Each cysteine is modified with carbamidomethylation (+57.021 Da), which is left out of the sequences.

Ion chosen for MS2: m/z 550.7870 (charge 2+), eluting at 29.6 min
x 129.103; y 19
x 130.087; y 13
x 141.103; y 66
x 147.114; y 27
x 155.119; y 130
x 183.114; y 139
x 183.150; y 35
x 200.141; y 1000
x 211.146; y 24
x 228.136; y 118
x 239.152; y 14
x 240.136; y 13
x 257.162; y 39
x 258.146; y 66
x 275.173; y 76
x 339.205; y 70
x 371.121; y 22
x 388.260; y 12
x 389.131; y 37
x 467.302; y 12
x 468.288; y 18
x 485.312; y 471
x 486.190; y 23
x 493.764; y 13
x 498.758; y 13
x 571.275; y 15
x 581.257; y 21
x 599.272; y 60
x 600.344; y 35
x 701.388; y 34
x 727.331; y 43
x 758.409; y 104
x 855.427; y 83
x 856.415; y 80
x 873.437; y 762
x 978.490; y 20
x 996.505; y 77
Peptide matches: {"NIN(+0.98)GTDPIQK": 0.99}
PTMs: deamidation on N3; Monoisotopic mass: 1099.5510 Da; Error: +7.7 ppm; Backbone bonds with an ion: 9 of 9; From protein: Anoctamin-6 (ANO6, Q4KMQ2); Protein's organism: Homo sapiens; Measured neutral mass: 1099.559 Da
Fragment annotation: y1-H2O (129.103), y1-NH3 (130.087), y1 (147.114), internal PI-CO (183.150), a2 (200.141), internal PI (211.146), b2 (228.136), y2-H2O (257.162), y2-NH3 (258.146), y2 (275.173), internal PIQ (339.205), y3 (388.260), internal N(+0.98)GTD (389.131), y4-H2O (467.302), y4-NH3 (468.288), y4 (485.312), y9²⁺ (493.764), y5 (600.344), y6 (701.388), y7 (758.409), y8-H2O (855.427), y8-NH3 (856.415), y8 (873.437)

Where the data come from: The sample under study is from Homo sapiens. Digestion enzyme: trypsin. For these spectra the fragmentation method was HCD.